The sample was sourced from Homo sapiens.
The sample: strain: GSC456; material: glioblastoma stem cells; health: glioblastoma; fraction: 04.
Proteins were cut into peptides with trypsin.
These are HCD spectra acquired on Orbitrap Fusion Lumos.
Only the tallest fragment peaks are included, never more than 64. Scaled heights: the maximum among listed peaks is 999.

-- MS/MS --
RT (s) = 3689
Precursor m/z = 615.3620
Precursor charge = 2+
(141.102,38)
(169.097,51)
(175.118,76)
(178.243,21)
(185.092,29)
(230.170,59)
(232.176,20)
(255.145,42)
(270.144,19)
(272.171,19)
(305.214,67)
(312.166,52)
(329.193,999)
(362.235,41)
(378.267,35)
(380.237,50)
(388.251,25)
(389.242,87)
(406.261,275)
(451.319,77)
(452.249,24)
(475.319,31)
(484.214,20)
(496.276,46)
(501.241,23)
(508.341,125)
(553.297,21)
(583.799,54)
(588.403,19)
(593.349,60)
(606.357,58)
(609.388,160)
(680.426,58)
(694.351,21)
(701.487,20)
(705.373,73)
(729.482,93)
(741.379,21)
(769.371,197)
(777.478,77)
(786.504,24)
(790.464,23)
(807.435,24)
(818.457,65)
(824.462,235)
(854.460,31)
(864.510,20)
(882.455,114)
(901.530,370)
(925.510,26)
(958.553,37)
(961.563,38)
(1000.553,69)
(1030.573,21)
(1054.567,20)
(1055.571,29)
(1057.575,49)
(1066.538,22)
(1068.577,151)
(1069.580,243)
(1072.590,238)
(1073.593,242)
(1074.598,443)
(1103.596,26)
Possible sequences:
* (tmtpro)-TPLLGDGPR 0.99
Mods: a TMTpro tag on the N-terminus
Molecular formula: C48[13C]7H93N13[15N]2O16
Calculated mass: 1228.7100 Da
Intensity explained: 44%
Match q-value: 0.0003
Protein: pre-mRNA 3' end processing protein WDR33 (WDR33, Q9C0J8)
Measured neutral mass: 1228.709 Da
Peak assignments: y1 = 175.118, y2 = 272.171, y3 = 329.193, y5 = 501.241, y8 = 824.462, b1 = 406.261, b4 = 729.482, b5 = 786.504, b6 = 901.530, b7 = 958.553, y2-NH3 = 255.145, y3-NH3 = 312.166, y5-NH3 = 484.214, y8-NH3 = 807.435, a1 = 378.267, a2 = 475.319, a3 = 588.403, a4 = 701.487, precursor-H2O 2+ = 606.357, int PLLGD = 496.276, int PLLGDG = 553.297, cleaved tag = 305.214